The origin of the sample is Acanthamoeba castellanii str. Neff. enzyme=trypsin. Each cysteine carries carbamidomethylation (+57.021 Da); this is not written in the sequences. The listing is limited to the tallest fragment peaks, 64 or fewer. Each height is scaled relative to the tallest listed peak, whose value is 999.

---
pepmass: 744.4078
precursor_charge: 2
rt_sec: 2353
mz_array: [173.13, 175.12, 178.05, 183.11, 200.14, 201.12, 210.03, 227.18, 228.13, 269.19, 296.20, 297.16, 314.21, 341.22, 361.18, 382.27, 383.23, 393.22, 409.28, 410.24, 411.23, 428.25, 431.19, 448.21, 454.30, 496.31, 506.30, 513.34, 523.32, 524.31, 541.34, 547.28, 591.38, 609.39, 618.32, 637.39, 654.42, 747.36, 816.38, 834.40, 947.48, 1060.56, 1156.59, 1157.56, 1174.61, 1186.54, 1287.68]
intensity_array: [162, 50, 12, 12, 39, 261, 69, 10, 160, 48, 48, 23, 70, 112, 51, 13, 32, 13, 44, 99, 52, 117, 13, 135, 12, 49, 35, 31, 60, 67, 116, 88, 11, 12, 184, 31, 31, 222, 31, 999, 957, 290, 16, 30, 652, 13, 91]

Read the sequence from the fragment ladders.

The precursor ion at m/z 744.4078 carries charge 2+, so its neutral mass is 1486.801 Da.

y ladder as read from the C-terminus, with water plus a proton (19.018) as the base:
y1 175.12: +156.10 = R
y(n) 361.18: +186.06 = a gap, perhaps W, or A + D, or E + G
y(n) 448.21: +87.03 = S
y(n) 547.28: +99.07 = V
y(n) 618.32: +71.04 = A
y(n) 747.36: +129.04 = E
y(n) 834.40: +87.04 = S
y(n) 947.48: +113.08 = L/I
y(n) 1060.56: +113.08 = L/I
y(n) 1174.61: +114.05 = N
y(n) 1287.68: +113.07 = L/I
What remains between the final y ion and the whole peptide (MH+)? 200.13 = a gap, perhaps L/I + S, or T + V

b ladder (N-terminus first), start = proton (1.007):
b2 201.12: +200.11 = a gap, perhaps L/I + S, or T + V
b3 314.21: +113.09 = L/I
b4 428.25: +114.04 = N
b5 541.34: +113.09 = L/I
b6 654.42: +113.08 = L/I

Reading, N- to C-terminus: (200.11 Da)LNLLSEAVS(186.06 Da)R (unresolved stretches are given as masses). Mass does not tell L from I, so L stands for either.

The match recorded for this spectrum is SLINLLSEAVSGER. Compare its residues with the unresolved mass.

200.11 Da is SL, whose residues add up to 200.116.
186.06 Da is GE, whose residues add up to 186.064.
Its calculated mass is 1486.799 Da, and the precursor gives 1486.801.

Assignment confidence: almost certain
Peak assignments: 173.13 a2; 175.12 y1; 183.11 b2-H2O; 200.14 internal IN-CO; 201.12 b2; 227.18 internal LI; 228.13 internal IN; 296.20 b3-H2O; 314.21 b3; 341.22 internal LIN; 361.18 y3; 410.24 b4-H2O; 411.23 b4-NH3; 428.25 b4; 431.19 y4-NH3; 448.21 y4; 454.30 internal LINL; 513.34 a5; 523.32 b5-H2O; 524.31 b5-NH3; 541.34 b5; 547.28 y5; 618.32 y6; 637.39 b6-NH3; 654.42 b6; 747.36 y7; 816.38 y8-H2O; 834.40 y8; 947.48 y9; 1060.56 y10; 1156.59 y11-H2O; 1174.61 y11; 1287.68 y12